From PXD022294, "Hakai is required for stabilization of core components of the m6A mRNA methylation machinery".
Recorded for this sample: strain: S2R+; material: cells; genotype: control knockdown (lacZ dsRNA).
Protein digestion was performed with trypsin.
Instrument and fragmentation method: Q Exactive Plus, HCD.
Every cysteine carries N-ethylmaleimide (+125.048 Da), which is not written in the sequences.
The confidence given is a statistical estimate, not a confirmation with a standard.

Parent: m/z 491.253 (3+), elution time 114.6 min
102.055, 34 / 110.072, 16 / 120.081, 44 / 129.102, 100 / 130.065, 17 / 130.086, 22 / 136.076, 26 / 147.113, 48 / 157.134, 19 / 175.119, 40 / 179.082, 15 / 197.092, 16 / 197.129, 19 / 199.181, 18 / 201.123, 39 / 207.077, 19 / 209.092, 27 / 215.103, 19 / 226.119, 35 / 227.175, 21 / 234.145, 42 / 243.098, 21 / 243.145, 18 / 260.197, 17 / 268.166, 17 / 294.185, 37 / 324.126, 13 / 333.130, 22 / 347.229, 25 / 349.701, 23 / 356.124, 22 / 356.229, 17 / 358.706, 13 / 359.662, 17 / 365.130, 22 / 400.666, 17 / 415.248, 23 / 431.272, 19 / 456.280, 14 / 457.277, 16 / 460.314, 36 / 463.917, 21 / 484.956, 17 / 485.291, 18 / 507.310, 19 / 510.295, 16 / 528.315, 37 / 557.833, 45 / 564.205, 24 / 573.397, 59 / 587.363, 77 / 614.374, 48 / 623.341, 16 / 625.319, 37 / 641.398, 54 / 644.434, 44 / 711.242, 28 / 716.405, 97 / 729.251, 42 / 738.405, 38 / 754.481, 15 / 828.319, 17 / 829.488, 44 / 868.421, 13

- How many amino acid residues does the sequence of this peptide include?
  Its length is 13 residues.

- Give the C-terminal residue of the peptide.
  The residue is lysine (K).

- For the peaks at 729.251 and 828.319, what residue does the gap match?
  For a gap of 99.068, the match is valine (V), with residue mass 99.068.

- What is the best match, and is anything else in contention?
  #1 EGHEEM[+15.9949]VALLLSK: confident, 99%

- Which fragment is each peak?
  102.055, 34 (a1) / 110.072, 16 (imm(H)) / 120.081, 44 (unassigned) / 129.102, 100 (y1-H2O) / 130.065, 17 (unassigned) / 130.086, 22 (y1-NH3) / 136.076, 26 (unassigned) / 147.113, 48 (y1) / 157.134, 19 (unassigned) / 175.119, 40 (unassigned) / 179.082, 15 (unassigned) / 197.092, 16 (unassigned) / 197.129, 19 (unassigned) / 199.181, 18 (unassigned) / 201.123, 39 (unassigned) / 207.077, 19 (unassigned) / 209.092, 27 (unassigned) / 215.103, 19 (unassigned) / 226.119, 35 (unassigned) / 227.175, 21 (unassigned) / 234.145, 42 (y2) / 243.098, 21 (unassigned) / 243.145, 18 (unassigned) / 260.197, 17 (unassigned) / 268.166, 17 (unassigned) / 294.185, 37 (unassigned) / 324.126, 13 (unassigned) / 333.130, 22 (unassigned) / 347.229, 25 (y3) / 349.701, 23 (unassigned) / 356.124, 22 (b6-H2O 2+) / 356.229, 17 (unassigned) / 358.706, 13 (unassigned) / 359.662, 17 (unassigned) / 365.130, 22 (b6 2+) / 400.666, 17 (unassigned) / 415.248, 23 (unassigned) / 431.272, 19 (unassigned) / 456.280, 14 (unassigned) / 457.277, 16 (unassigned) / 460.314, 36 (y4) / 463.917, 21 (unassigned) / 484.956, 17 (unassigned) / 485.291, 18 (unassigned) / 507.310, 19 (unassigned) / 510.295, 16 (y9 2+) / 528.315, 37 (unassigned) / 557.833, 45 (unassigned) / 564.205, 24 (b5-H2O) / 573.397, 59 (y5) / 587.363, 77 (unassigned) / 614.374, 48 (unassigned) / 623.341, 16 (unassigned) / 625.319, 37 (unassigned) / 641.398, 54 (unassigned) / 644.434, 44 (y6) / 711.242, 28 (b6-H2O) / 716.405, 97 (unassigned) / 729.251, 42 (b6) / 738.405, 38 (unassigned) / 754.481, 15 (unassigned) / 828.319, 17 (b7) / 829.488, 44 (unassigned) / 868.421, 13 (unassigned)
Looks chimeric with: NKLTAIIEGVQKR (3+), giving y1 = 175.119, b2 = 243.145, b3 = 356.229, y3 = 431.272, b4 = 457.277, b5 = 528.315, y5 = 587.363, b6 = 641.398, y6 = 716.405, b7 = 754.481, y7 = 829.488